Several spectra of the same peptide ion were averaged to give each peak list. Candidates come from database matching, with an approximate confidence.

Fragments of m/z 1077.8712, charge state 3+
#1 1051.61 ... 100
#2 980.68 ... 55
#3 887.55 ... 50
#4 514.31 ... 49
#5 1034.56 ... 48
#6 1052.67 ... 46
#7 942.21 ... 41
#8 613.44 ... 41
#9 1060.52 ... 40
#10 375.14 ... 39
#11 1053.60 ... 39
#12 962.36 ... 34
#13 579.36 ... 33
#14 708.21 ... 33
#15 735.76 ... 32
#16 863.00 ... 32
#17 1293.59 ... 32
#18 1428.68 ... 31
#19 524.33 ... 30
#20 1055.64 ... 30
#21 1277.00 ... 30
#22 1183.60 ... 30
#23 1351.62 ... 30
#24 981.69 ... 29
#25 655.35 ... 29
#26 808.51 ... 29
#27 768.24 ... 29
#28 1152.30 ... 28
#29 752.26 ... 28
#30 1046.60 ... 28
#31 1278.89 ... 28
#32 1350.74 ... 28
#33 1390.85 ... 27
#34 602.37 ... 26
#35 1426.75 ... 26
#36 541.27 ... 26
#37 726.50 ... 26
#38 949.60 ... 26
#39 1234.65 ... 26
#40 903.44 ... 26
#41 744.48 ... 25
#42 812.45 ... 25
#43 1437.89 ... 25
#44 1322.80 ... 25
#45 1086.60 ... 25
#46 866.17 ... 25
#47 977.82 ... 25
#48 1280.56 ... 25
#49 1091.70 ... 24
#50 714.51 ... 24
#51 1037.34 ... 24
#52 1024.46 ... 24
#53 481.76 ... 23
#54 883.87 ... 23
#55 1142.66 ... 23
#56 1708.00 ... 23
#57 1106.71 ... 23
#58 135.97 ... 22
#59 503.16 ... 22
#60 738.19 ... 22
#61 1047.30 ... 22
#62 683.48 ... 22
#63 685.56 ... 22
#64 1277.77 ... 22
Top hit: VLVEHALSMAPELTTNVNEQNEQAVGFYK - 0.90
Explained intensity: 27% | Bond coverage: 9 of 28 | Species: Escherichia coli | Stretches of unproven order: V1-M9, P11-L13, T14-V17, N18-E19, N21-E22, Q23-A24, G26-K29
Interpreted peaks:
514.31,y4
613.44,y5
744.48,b7-H2O
812.45,y7
903.44,b17++
980.68,b9
981.69,b9 isotope
1051.61,b10
1052.67,b10 isotope
1055.64,y9
1183.60,y10
1350.74,b25-H2O++
1390.85,b13
1426.75,y12

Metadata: The analysed material came from Escherichia coli. Ions fragmented via HCD. MS2 resolution: low (0.5 m/z tolerance).